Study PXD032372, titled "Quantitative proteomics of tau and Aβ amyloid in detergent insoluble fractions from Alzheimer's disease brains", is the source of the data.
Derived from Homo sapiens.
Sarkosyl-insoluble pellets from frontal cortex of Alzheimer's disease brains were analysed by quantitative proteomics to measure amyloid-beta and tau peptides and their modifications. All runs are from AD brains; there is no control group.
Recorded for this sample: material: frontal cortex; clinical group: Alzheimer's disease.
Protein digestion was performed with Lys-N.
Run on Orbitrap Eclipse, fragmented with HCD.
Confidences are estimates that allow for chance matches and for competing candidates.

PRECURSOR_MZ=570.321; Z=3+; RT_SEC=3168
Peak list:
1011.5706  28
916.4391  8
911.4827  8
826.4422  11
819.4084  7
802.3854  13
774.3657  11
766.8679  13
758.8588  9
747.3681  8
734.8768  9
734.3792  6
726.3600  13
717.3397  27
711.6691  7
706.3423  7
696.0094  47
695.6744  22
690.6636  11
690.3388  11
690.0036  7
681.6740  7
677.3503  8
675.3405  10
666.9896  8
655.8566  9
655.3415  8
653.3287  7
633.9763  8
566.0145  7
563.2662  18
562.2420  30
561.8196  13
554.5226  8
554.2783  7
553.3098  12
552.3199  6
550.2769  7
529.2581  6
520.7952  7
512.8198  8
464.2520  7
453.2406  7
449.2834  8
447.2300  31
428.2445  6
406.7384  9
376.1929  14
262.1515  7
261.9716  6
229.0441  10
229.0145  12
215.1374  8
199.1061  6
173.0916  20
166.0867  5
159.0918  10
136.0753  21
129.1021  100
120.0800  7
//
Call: KLEGELKGPELDVKGP [80%] or KLEGELKGPKVDIDAP [10%]
Neutral mass: 1707.941 Da
Peak annotations under the best match: y2 (173.0916) | b4 (428.2445) | y9-H2O^2+ (447.2300) | b12^2+ (655.3415) | y14^2+ (734.3792) | y14^2+ isotope (734.8768) | y9 (911.4827)